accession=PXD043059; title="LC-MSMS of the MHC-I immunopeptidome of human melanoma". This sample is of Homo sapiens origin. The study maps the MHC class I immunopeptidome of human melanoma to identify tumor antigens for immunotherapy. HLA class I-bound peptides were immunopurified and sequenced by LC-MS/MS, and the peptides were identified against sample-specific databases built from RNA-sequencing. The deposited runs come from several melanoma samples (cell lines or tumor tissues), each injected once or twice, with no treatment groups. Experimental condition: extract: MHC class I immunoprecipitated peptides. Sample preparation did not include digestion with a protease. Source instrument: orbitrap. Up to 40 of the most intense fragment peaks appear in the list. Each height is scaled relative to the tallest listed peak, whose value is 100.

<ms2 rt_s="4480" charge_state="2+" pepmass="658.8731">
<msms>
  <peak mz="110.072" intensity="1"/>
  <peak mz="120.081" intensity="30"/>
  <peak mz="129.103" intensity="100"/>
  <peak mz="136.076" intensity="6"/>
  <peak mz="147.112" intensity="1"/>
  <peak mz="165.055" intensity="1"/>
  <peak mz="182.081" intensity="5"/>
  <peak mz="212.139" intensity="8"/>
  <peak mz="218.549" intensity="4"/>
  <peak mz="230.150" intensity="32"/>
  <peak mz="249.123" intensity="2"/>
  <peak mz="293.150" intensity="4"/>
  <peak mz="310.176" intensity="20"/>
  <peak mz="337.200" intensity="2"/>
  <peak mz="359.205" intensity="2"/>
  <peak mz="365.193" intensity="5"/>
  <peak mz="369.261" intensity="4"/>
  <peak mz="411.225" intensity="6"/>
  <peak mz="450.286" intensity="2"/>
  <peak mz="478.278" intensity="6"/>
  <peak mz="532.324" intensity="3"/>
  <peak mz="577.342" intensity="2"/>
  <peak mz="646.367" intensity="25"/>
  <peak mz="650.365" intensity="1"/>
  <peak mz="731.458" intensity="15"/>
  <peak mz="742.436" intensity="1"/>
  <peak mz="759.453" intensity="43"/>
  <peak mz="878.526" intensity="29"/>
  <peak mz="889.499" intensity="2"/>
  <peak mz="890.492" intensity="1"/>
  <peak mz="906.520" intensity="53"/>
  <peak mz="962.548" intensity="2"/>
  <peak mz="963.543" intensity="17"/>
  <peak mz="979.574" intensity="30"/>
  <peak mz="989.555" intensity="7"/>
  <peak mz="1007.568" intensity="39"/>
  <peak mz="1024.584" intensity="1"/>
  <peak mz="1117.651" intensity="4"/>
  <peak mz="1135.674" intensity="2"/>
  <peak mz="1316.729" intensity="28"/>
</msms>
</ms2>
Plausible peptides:
* RVLYNLFTKY (0.99)
Molecular formula: C64H97N15O15
Intensity explained: 72%
Backbone bonds with an ion: 7 of 9
Observed mass: 1315.732 Da
Marked peaks:
* 120.081 = immonium F
* 136.076 = immonium Y
* 182.081 = y1+
* 212.139 = internal-TK-H2O
* 230.150 = internal-TK
* 249.123 = internal-FT
* 293.150 = y2-NH3+
* 310.176 = y2+
* 369.261 = b3+
* 411.225 = y3+
* 532.324 = b4+
* 646.367 = b5+
* 650.365 = p-NH3++
* 731.458 = a6+
* 759.453 = b6+
* 878.526 = a7+
* 889.499 = b7-NH3+
* 906.520 = b7+
* 979.574 = a8+
* 989.555 = b8-H2O+
* 1007.568 = b8+
* 1117.651 = b9-H2O+
* 1316.729 = p+